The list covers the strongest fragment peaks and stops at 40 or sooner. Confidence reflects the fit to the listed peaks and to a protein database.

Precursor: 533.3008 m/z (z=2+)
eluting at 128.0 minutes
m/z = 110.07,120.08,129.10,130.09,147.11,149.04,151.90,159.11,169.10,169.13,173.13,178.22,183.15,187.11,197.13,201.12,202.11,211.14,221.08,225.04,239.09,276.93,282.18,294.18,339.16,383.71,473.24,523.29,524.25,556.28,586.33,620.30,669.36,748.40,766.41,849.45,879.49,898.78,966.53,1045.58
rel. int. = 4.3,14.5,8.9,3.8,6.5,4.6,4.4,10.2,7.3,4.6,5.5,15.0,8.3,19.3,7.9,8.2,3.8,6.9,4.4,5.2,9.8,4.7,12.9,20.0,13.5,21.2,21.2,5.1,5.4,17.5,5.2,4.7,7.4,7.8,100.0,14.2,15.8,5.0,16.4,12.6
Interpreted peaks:
y(1)	147.11
y(2)	294.18
y(4)	556.28
y(5)	669.36
y(6)	766.41
y(6)^2	383.71
y(7)	879.49
y(8)	966.53
b(2)	187.11
y(1)-H2O	129.10
y(1)-NH3	130.09
y(6)-H2O	748.40
b(2)-H2O	169.10
b(3)-H2O	282.18
a(2)	159.11
internal SL-CO	173.13
internal LP-CO	183.15
internal SL	201.12
internal LP	211.14
internal PLFD	473.24
internal PLFDF	620.30
imm. F	120.08
Likeliest peptide: VSLPLFDFK (0.99)
Modifications: none | Mass error: -3.4 ppm | Matched intensity: 73% | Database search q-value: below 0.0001 | Measured neutral mass: 1064.587 Da

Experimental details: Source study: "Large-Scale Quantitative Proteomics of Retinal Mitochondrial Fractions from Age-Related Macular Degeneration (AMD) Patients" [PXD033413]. The sample derives from Homo sapiens. RPE pellets freeze/thawed, differential centrifugation to organelle-enriched fraction; surfactant cocktail extraction, precipitation, on-pellet tryptic digestion; nano-LC (65 cm C18, 180 min) Orbitrap Fusion Lumos DDA, HCD, 240k MS1 (IonStar label-free). Sample details: material: retinal pigment epithelium, organelle-enriched fraction; clinical group: no AMD (Minnesota Grading System stage 1). Proteins were digested with trypsin. Spectra were acquired on Orbitrap Fusion Lumos.